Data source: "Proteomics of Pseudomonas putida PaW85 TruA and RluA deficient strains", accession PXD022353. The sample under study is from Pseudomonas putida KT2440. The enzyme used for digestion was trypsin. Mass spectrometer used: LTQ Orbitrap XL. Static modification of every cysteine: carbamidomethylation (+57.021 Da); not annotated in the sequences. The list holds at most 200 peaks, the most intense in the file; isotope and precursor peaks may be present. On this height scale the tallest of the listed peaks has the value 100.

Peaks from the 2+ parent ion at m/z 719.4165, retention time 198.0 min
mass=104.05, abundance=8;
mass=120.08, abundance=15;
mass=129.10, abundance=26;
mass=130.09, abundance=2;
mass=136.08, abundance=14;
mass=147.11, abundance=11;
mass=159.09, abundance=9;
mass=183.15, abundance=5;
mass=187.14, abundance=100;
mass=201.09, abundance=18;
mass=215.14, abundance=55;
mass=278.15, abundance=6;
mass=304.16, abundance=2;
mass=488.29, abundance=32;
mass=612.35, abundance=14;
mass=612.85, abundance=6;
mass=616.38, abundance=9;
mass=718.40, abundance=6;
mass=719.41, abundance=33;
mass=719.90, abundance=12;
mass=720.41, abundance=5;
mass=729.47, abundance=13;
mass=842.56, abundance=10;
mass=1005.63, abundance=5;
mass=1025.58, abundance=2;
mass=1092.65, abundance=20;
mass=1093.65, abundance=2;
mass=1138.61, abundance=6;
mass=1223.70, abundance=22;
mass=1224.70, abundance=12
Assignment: TIMSYLLKPIMK
Confidence: near certain
Modifications: none; Molecular formula: C67H116N14O16S2; Theoretical neutral mass: 1436.8135 Da; Mass error: +3.4 ppm; Bonds covered: 8 of 11; Protein match: Membrane fusion protein (MFP) family protein (PP_0166, Q88RG4); Taxon: Pseudomonas putida; Residues whose order the peaks leave open: T1-I2, S4-Y5, P9-I10
Fragment ions:
104.05 imm M
129.10 y1-18
130.09 y1-17
136.08 imm Y
147.11 y1
187.14 a2
215.14 b2
278.15 y2
488.29 y4
612.35 y10^2
612.85 y10^2 iso1
616.38 y5
729.47 y6
842.56 y7
1092.65 y9
1093.65 y9 iso1
1223.70 y10
1224.70 y10 iso1